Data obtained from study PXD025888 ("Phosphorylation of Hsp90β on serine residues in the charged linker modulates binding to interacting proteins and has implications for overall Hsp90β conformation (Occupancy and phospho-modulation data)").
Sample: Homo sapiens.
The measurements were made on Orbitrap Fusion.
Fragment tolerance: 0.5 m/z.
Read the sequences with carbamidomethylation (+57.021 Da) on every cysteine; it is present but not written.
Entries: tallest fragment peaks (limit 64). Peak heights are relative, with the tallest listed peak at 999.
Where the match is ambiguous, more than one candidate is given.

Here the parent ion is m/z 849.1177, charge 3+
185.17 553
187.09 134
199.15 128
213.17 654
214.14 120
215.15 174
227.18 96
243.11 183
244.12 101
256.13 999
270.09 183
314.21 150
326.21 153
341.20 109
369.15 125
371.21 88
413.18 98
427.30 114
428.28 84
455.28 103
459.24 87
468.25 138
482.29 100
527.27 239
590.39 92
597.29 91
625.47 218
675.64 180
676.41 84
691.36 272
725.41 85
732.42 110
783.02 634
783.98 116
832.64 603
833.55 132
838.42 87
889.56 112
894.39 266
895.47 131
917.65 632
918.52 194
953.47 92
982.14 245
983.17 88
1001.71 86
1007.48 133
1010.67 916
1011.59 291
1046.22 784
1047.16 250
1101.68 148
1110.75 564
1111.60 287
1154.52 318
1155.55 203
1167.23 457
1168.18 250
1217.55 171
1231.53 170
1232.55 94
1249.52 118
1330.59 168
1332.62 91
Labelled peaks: 256.13 y2, 1010.67 y20++, 1046.22 y21++, 213.17 b2, 783.02 y15++, 917.65 y18++, 832.64 y16++, 1110.75 y22++, 185.17 y1, 1167.23 y23++, 691.36 y6, 982.14 y19++, 625.47 y12++, 326.21 b3, 468.25 y4, 1249.52 y12, 427.30 a4, 732.42 y14++, 455.28 b4, 371.21 y3
Leading candidate: VLLEAGEGLVTITPTTGSDGR[Label:13C(6)15N(4)]PDAR[Label:13C(6)15N(4)]
Probability: 0.99
Next best: none
Mods: a heavy SILAC label on R21 and a heavy SILAC label on R25
Elemental formula: C95[13C]12H181N23[15N]8O39
Calculated mass: 2544.3298 Da
Error: +0.6 ppm
Explained intensity: 56%
Bonds covered: 15 of 24
Protein match: Dipeptidyl peptidase 3 (DPP3, Q9NY33)
Location: 578-602
Measured neutral mass: 2544.331 Da
Order not shown by the fragments: V1-L2, G8-L9, I12-T13, P14-D19, G20-R21